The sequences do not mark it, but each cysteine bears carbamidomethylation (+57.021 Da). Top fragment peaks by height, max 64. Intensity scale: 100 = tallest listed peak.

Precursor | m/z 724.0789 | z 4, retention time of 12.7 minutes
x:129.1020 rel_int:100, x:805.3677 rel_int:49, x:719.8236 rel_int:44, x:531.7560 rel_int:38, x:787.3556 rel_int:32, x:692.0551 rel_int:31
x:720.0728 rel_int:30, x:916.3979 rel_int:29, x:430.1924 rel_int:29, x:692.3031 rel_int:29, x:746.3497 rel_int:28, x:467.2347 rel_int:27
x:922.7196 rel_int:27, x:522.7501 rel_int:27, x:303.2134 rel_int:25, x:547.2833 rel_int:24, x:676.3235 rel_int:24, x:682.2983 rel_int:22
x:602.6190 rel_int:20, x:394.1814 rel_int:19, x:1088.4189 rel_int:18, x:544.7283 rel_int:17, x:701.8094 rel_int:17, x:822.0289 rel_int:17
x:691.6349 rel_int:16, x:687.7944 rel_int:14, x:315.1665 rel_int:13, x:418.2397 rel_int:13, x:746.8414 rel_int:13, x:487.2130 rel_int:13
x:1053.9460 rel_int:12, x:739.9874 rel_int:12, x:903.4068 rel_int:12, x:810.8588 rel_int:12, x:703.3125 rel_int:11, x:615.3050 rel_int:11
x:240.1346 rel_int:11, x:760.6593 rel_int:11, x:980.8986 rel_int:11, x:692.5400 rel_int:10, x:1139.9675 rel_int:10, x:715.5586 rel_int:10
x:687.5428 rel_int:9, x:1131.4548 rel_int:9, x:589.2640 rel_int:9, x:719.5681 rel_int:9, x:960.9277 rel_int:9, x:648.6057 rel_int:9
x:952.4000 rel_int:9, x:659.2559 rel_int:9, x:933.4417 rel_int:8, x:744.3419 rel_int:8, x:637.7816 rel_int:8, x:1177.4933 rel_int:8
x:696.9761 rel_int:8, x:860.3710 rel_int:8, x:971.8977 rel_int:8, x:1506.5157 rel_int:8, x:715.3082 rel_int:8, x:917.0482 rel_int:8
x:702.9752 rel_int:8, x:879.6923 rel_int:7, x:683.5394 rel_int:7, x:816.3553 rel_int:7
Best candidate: KGEDGKGN[Deamidated]GEDGKEKGEDEKEEEDRK
Confidence: confident
Mass error: +0.3 ppm | Matched intensity: 74% | Protein: High mobility group nucleosome-binding domain-containing protein 5 (HMGN5, P82970) | Residues the ladder does not order: G7-N8, G9-E10, G12-K13, G16-E17, R25-K26
Identified fragments:
m/z 129.1020: y1-H2O
m/z 805.3677: y6
m/z 719.8236: p-NH3^4
m/z 531.7560: y8^2
m/z 787.3556: b8
m/z 692.0551: y25^4
m/z 720.0728: p-NH3^4 iso1
m/z 916.3979: b18^2
m/z 430.1924: b4
m/z 692.3031: y25^4 iso1
m/z 746.3497: y12^2
m/z 467.2347: y7^2
m/z 522.7501: y8-H2O^2
m/z 303.2134: y2
m/z 547.2833: y4
m/z 676.3235: y5
m/z 682.2983: y11^2
m/z 602.6190: y15^3
m/z 394.1814: b8^2
m/z 544.7283: b11^2
m/z 701.8094: b14^2
m/z 822.0289: y22^3
m/z 315.1665: b3
m/z 418.2397: y3
m/z 487.2130: b5
m/z 739.9874: b21^3
m/z 903.4068: y24^3
m/z 810.8588: y13^2
m/z 703.3125: y18^3 iso1
m/z 615.3050: b6
m/z 589.2640: y9^2
m/z 719.5681: p-H2O^4
m/z 960.9277: y16^2
m/z 696.9761: b20^3
m/z 860.3710: y23^3
m/z 971.8977: b19-H2O^2
m/z 702.9752: y18^3

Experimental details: Sample organism: Homo sapiens. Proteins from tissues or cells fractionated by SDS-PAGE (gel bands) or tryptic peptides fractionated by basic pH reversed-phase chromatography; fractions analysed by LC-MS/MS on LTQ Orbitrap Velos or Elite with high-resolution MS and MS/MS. Sample details: clinical group: histologically normal; time: adult; material: ovary; extract: basic reversed-phase peptide fractionation; method: basic reversed-phase fractionation, LTQ Orbitrap Elite; fraction: 04. The digestion used trypsin. Dissociation method: HCD.